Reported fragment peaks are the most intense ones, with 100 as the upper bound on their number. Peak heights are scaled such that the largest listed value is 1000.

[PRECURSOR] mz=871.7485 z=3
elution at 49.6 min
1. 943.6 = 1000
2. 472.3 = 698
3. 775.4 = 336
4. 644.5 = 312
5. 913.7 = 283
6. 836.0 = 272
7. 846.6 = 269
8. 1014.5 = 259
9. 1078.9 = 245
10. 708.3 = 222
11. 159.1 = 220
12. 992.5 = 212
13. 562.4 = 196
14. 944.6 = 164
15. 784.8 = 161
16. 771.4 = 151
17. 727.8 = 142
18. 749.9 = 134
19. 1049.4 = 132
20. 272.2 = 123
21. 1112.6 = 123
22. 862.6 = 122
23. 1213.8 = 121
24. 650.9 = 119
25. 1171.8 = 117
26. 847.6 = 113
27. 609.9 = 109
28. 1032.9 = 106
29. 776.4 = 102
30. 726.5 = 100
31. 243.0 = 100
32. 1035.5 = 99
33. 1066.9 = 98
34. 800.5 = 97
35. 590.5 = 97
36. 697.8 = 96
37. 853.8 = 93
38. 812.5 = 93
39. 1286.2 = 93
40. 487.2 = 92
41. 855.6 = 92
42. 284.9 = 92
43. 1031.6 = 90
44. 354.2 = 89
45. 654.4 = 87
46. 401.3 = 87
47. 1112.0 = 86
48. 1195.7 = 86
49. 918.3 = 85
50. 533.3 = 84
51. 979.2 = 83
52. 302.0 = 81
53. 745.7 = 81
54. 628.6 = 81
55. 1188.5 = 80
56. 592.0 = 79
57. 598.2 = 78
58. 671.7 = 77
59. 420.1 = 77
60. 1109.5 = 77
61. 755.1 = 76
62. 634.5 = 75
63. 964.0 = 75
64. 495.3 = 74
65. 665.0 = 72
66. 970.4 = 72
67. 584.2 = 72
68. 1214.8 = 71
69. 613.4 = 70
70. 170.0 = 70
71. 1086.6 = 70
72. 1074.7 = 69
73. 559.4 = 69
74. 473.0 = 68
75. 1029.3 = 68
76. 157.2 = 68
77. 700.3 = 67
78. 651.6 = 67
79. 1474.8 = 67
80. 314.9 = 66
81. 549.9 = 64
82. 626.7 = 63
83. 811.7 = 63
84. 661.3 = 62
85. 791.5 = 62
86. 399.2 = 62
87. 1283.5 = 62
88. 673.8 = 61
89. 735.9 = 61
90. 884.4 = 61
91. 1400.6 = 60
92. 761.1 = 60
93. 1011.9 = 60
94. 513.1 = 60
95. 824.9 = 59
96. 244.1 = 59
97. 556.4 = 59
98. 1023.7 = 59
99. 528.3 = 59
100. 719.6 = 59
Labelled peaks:
- y5, 562.4
- y8, 775.4
- y9, 846.6
- y10, 943.6
- y10(2+), 472.3
- y11, 1014.5
- y13, 1213.8
- y14(2+), 665.0
- y18(2+), 913.7
- y19(2+), 964.0
- y20(2+), 992.5
- y22(2+), 1078.9
- y23(2+), 1171.8
- b3, 272.2
- b5, 559.4
- b13, 1400.6
- b15(2+), 800.5
- b16(2+), 836.0
- b17(2+), 884.4
- y1-H2O, 157.2
- y6-NH3, 644.5
- y13-H2O, 1195.7
- b15-H2O(2+), 791.5
- imm W, 159.1
- y8 isotope, 776.4
- y9 isotope, 847.6
- y10 isotope, 944.6
- y13 isotope, 1214.8
Possible identities:
1. DGVWTAGTERDPDAQAPAGGVSSNVR (0.99)
Molecular formula: C108H169N35O41
Theoretical neutral mass: 2612.2215 Da
Error: +0.8 ppm
Matched intensity: 48%
Bonds covered: 13 of 25
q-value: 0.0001
Neutral mass: 2612.224 Da
Stretches of unproven order: D1-V3, E9-P12, A14-Q15, G19-V21, S22-R26

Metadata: Organism: Methylorubrum extorquens PA1. Sample details: strain: PA1; material: bacterial cells; setting: in planta (Arabidopsis thaliana phyllosphere). The enzyme used for digestion was trypsin. The spectra come from Orbitrap Fusion, and fragmentation was by HCD. The fragment scans are low resolution (about ±0.5 m/z).